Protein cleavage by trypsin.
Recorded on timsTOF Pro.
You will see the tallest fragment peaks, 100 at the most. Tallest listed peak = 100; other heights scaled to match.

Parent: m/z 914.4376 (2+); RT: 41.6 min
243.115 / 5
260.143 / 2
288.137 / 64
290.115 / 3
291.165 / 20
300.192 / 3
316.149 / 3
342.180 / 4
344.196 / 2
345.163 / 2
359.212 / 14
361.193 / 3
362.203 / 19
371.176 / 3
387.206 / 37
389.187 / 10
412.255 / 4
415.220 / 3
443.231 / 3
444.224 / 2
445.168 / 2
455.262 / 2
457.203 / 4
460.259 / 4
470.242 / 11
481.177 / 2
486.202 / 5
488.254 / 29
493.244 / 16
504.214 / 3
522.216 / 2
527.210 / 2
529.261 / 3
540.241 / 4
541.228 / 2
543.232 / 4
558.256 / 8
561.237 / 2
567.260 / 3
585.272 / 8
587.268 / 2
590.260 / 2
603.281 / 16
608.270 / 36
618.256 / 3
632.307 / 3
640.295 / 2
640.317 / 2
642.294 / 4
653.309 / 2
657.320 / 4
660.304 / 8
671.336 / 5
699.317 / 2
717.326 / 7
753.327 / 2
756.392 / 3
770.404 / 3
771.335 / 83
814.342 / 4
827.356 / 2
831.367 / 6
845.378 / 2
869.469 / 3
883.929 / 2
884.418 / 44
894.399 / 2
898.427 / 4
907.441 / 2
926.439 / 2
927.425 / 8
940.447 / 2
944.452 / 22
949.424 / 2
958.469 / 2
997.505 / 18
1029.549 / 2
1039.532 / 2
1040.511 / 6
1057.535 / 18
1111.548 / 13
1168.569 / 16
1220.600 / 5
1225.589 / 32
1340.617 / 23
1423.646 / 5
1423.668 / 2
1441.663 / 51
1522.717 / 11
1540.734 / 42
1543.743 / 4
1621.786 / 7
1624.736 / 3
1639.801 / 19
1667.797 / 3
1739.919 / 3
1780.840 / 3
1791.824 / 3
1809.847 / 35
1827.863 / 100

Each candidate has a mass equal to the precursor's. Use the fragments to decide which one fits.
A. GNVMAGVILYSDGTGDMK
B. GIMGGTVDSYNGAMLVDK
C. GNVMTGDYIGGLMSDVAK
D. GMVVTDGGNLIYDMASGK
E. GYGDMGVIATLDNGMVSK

Answer: D, GMVVTDGGNLIYDMASGK.

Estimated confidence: 0.99
Marked peaks: 260.143: a3, 288.137: b3, 290.115: int(MAS), 291.165: y3, 300.192: int(VVT), 316.149: int(VTD), 342.180: int(GGNL), 344.196: y4-H2O, 359.212: a4, 362.203: y4, 387.206: b4, 415.220: int(VVTD), 460.259: a5, 470.242: b5-H2O, 481.177: int(YDMA), 488.254: b5, 493.244: y5, 585.272: b6-H2O, 590.260: y6-H2O, 603.281: b6, 608.270: y6, 632.307: a7, 642.294: b7-H2O, 660.304: b7, 699.317: b8-H2O, 717.326: b8, 753.327: y7-H2O, 771.335: y7, 814.342: b9-NH3, 831.367: b9, 884.418: y8, 926.439: b10-H2O, 927.425: b10-NH3, 944.452: b10, 997.505: y9, 1039.532: b11-H2O, 1040.511: b11-NH3, 1057.535: b11, 1111.548: y10, 1168.569: y11, 1220.600: b12, 1225.589: y12, 1340.617: y13, 1423.646: y14-H2O, 1441.663: y14, 1522.717: y15-H2O, 1540.734: y15, 1621.786: y16-H2O, 1624.736: b16, 1639.801: y16, 1827.863: parent